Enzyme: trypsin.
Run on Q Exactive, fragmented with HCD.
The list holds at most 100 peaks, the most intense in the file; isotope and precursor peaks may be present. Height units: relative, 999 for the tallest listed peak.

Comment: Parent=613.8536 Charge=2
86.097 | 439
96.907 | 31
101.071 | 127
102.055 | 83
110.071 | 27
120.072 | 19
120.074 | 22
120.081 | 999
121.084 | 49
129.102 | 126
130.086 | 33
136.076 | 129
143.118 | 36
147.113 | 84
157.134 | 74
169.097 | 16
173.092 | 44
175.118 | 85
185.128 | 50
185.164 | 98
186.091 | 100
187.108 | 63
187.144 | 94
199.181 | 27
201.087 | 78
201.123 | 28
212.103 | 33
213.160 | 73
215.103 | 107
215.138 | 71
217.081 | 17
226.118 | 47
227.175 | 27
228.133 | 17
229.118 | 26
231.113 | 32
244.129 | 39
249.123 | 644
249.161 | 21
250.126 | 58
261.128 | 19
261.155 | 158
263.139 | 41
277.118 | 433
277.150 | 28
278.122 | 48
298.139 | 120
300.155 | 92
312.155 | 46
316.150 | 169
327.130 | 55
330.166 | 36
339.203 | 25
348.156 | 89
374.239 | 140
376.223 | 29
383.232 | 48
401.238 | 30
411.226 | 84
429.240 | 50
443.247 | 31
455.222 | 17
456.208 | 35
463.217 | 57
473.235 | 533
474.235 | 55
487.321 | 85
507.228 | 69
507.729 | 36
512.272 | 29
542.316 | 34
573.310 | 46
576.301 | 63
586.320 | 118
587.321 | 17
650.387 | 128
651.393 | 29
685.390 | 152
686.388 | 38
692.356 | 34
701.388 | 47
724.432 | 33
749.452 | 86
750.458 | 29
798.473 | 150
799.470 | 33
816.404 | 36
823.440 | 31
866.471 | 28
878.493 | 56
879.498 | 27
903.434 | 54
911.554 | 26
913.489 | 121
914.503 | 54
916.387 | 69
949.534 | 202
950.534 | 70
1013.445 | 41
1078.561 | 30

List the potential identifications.
1. VDTLIVIPNDK (0.99)

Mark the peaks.
mz,ion
473.235,y4
86.097,imm L/I
316.150,b3
685.390,y6
798.473,y7
129.102,y1-H2O
298.139,b3-H2O
586.320,y5
215.103,b2
411.226,b4-H2O
147.113,y1
187.108,a2
474.235,y4 13C
327.130,PND internal
429.240,b4
312.155,DTL-H2O internal
244.129,y2-H2O
686.388,y6 13C
330.166,DTL internal
456.208,y4-NH3
542.316,b5
799.470,y7 13C
130.086,y1-NH3
443.247,DTLI internal
401.238,a4
911.554,y8
455.222,y4-H2O
587.321,y5 13C
Likely also present: FEAEVYILNK [z=2] - y2 261.155, b2 277.118, b3 348.156, y3 374.239, y4 487.321, y5 650.387, y6 749.452, y7 878.493, y8 949.534